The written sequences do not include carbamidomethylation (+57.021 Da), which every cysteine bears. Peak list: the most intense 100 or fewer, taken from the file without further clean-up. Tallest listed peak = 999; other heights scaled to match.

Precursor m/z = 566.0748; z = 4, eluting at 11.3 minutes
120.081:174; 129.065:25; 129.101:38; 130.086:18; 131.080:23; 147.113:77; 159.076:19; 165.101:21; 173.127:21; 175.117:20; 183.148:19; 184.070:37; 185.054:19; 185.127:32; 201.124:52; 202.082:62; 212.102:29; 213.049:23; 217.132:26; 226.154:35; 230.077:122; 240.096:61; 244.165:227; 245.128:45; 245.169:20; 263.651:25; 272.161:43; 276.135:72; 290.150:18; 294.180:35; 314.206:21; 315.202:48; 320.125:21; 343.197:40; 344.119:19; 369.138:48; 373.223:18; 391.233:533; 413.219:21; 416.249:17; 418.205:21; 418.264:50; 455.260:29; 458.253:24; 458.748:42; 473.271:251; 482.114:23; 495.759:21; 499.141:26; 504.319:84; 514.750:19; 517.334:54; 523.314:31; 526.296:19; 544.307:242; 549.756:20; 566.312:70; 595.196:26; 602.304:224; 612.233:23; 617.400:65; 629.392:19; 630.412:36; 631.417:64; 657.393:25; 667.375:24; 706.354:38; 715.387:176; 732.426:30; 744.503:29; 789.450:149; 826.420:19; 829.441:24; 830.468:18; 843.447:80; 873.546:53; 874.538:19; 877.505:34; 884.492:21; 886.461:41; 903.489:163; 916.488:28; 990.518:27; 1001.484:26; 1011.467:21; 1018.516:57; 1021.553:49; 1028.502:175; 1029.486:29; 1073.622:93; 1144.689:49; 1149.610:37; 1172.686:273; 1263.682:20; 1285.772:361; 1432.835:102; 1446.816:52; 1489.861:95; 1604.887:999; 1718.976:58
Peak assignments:
120.08  imm(F)
129.07  internal AG
129.10  y(1)-H2O
130.09  y(1)-NH3
131.08  a(2)
147.11  y(1)
159.08  b(2)
185.13  internal AL
226.15  y(2)-H2O
244.17  y(2)
245.17  y(2) 13C
263.65  y(6)-H2O++
272.16  b(3)
315.20  y(3)
320.13  internal FGD
343.20  b(4)
416.25  y(4)
455.26  y(5)-H2O
473.27  y(5)
526.30  y(6)-H2O
544.31  y(6)
657.39  y(7)
829.44  y(9)
830.47  y(16)-H2O++
877.51  b(8)
1073.62  b(10)
1144.69  a(11)
1172.69  b(11)
1285.77  b(12)
1432.84  b(13)
1489.86  b(14)
1604.89  b(15)
Sequence: SALALQHRPVVLFGDLAGTAPK
Chance of being right: 0.99
Modified residues: none | Matched intensity: 49% | Cleavages seen: 16 of 21 | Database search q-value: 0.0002 | Residues whose order the peaks leave open: S1-A2, L5-R8, P9-V10

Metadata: The sample: material: cells. Proteolysis: trypsin. Measurements were performed with Orbitrap Fusion Lumos as the instrument.